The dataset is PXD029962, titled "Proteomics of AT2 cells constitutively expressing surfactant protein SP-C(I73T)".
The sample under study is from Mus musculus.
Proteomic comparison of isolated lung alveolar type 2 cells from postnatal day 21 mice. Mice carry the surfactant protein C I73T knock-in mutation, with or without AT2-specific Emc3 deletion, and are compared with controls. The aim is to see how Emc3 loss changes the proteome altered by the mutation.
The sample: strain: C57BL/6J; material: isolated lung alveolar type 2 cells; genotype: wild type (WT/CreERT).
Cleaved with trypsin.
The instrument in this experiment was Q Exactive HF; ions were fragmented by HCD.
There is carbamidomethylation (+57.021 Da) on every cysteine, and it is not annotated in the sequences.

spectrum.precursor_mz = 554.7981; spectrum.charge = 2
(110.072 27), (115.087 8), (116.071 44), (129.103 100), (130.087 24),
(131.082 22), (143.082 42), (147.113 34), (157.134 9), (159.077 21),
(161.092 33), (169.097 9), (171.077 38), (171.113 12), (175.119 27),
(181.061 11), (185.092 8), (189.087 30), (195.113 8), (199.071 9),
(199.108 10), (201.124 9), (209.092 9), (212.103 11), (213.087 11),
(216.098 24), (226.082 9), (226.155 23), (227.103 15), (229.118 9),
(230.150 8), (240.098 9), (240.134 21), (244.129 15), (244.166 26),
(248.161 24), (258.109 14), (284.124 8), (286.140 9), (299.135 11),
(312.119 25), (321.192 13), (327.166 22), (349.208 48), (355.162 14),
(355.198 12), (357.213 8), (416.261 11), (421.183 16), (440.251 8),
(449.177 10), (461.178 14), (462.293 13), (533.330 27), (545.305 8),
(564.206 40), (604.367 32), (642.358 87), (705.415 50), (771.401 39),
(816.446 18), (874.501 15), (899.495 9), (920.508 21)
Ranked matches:
* STSQTAAITTK - 99%
Monoisotopic mass: 1107.5772 Da; Error: +4.0 ppm; Intensity explained: 40%; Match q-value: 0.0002; Order not shown by the fragments: S1-T2, S3-Q4
Assignments:
mz,ion
129.103,y1-H2O
130.087,y1-NH3
147.113,y1
161.092,a2
171.077,b2-H2O
189.087,b2
230.150,y2-H2O
244.129,internal TAA
248.161,y2
258.109,b3-H2O
349.208,y3
357.213,internal TAAI
462.293,y4
533.330,y5
604.367,y6
705.415,y7
816.446,y8-NH3
920.508,y9